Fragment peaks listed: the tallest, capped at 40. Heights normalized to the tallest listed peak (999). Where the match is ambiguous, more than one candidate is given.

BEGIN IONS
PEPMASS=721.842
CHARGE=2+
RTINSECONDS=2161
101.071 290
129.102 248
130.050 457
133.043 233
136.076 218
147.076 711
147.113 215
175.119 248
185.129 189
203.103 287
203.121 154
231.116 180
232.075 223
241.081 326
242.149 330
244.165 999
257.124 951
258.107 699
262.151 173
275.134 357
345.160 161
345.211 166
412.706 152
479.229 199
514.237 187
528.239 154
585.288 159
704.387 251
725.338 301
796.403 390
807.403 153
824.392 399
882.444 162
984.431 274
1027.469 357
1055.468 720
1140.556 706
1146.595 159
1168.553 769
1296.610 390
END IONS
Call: GRDQGPNVC[Carbamidomethyl]ALQQ, probability 0.99
Modifications: carbamidomethylation on C9
Molecular formula: C57H95N21O21S
Neutral mass: 1441.669 Da
Ions assigned:
101.071: immonium Q
130.050: y1-NH3
133.043: immonium C(cam)
147.076: y1
185.129: int. AL
232.075: int. C[Carbamidomethyl]A
242.149: int. LQ
257.124: y2-H2O
258.107: y2-NH3
275.134: y2
345.160: int. C[Carbamidomethyl]AL
412.706: b8^2
514.237: b5
528.239: b10^2
725.338: b7
796.403: a8
824.392: b8
984.431: b9
1027.469: a10
1055.468: b10
1140.556: a11
1168.553: b11
1296.610: b12

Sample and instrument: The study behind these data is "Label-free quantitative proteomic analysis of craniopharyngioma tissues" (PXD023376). The material is from Homo sapiens. Digest: trypsin. How were the spectra acquired? On Q Exactive Plus, using HCD.